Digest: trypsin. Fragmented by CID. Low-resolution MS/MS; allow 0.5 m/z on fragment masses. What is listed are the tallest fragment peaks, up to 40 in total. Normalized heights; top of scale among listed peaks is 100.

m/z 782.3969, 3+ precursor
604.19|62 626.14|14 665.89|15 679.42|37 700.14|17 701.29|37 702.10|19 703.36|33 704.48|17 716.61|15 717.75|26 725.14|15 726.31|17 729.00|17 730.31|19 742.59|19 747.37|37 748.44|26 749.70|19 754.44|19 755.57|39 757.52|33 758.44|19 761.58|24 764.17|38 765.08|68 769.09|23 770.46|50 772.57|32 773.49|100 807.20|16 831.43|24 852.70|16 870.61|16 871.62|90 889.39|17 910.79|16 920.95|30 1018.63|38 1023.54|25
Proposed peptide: GQLDYAQIEAGLAALQVPAEC[Carbamidomethyl]K (very likely)
Modifications: carbamidomethylation on C21; Mass error: -1.9 ppm; Bond coverage: 7 of 21; Precursor neutral mass: 2344.169 Da; Residues the ladder does not order: G1-I8, A10-A13, P18-K22
Ions assigned: {"b17 2+": 871.62, "y5": 604.19, "b9": 1018.63, "b14 2+": 701.29, "y6": 703.36, "y7": 831.43, "y6 iso1": 704.48, "b8": 889.39, "y14 2+": 729.00, "b13 2+": 665.89}